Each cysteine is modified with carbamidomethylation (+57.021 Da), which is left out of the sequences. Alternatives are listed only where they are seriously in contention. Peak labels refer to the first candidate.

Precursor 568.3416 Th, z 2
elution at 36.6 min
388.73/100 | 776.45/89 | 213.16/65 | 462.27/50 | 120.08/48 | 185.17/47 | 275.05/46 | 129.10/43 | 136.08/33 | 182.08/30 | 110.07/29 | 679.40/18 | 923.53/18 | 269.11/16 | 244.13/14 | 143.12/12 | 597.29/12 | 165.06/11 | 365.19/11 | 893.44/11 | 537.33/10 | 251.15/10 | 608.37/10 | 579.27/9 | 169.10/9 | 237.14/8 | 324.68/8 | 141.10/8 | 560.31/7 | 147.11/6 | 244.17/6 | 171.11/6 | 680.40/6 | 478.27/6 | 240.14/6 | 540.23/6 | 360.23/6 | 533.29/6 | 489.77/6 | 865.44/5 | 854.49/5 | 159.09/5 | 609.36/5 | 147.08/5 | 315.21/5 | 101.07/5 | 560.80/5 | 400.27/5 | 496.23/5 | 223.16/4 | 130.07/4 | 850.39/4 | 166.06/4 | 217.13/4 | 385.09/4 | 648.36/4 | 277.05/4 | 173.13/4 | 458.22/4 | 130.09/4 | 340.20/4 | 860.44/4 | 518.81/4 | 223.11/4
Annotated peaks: 147.11 y1 +K; 244.17 y2 +P; 400.27 y3 +R; 537.33 y4 +H; 608.37 y5 +A; 679.40 y6 +A; 340.20 y6²⁺; 776.45 y7 +P; 388.73 y7²⁺; 923.53 y8 +F; 462.27 y8²⁺; 518.81 y9²⁺ +L; 213.16 b2 +VL; 360.23 b3 +F; 129.10 y1-H2O; 130.09 y1-NH3; 185.17 a2; 141.10 internal PA-CO; 169.10 internal PA; 240.14 internal PAA; 533.29 internal PAAHR; 110.07 immonium H; 120.08 immonium F
Candidate peptides:
- VLFPAAHRPK (almost certain)
Formula: C54H86N16O11
Monoisotopic mass: 1134.6662 Da
Error: +2.2 ppm
Share of listed intensity explained: 62%
Bonds covered: 9 of 9
Protein: Protein FAM180A (FAM180A, Q6UWF9)
Position in protein: 27-36
Organism: Homo sapiens
Observed mass: 1134.669 Da

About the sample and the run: Species: Homo sapiens. Sample conditions: material: cells; extract: HLA class I bound peptides (immunoprecipitation); method: Q Exactive. Fragmentation used: HCD.